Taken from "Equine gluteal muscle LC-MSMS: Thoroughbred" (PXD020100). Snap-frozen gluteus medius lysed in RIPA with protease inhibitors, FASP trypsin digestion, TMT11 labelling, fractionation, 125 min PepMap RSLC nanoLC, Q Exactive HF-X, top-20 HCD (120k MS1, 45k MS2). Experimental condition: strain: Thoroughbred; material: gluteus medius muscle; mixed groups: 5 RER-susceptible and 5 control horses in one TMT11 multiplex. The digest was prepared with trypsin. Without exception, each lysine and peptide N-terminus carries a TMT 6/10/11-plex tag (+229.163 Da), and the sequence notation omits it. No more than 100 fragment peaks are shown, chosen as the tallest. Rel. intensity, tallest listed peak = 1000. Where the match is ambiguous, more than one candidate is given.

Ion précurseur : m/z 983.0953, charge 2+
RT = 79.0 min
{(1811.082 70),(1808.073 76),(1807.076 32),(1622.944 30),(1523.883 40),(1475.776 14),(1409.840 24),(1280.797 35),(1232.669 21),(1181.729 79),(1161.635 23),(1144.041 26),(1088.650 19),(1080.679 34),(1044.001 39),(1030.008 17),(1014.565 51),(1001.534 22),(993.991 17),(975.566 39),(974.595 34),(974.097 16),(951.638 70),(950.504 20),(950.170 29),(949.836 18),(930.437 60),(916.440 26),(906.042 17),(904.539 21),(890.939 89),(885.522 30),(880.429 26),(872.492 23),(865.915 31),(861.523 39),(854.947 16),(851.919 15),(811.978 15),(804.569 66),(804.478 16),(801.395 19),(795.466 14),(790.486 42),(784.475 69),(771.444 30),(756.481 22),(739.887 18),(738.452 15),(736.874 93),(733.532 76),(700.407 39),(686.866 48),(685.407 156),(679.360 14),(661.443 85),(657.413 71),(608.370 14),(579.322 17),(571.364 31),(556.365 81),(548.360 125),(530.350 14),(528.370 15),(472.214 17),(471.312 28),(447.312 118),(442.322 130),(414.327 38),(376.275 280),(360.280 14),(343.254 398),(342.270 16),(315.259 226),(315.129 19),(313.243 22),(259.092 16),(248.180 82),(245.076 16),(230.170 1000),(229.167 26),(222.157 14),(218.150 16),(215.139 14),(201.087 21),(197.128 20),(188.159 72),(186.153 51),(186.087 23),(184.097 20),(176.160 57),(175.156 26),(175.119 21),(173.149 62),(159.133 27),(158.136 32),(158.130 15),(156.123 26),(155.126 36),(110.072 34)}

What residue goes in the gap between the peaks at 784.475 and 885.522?
The spacing comes out at 101.047. That corresponds to threonine (T), residue mass 101.048.

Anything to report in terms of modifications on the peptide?
None to report.

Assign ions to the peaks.
y1 = 376.28, y2 = 733.53, y3 = 804.57, y4 = 951.64, y5 = 1080.68, y6 = 1181.73, y7 = 1280.80, y8 = 1409.84, y9 = 1523.88, y10 = 1622.94, y10++ = 811.98, b1 = 343.25, b2 = 442.32, b3 = 556.37, b4 = 685.41, b5 = 784.48, b6 = 885.52, b7 = 1014.57, b8 = 1161.64, b9 = 1232.67, b10++ = 795.47, a1 = 315.26, a2 = 414.33, a3 = 528.37, a4 = 657.41, a5 = 756.48, precursor-H2O++ = 974.10, precursor-NH3++ = 974.60, tag ion = 230.17

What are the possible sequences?
LVNEVTEFAKK
P(correct): 99%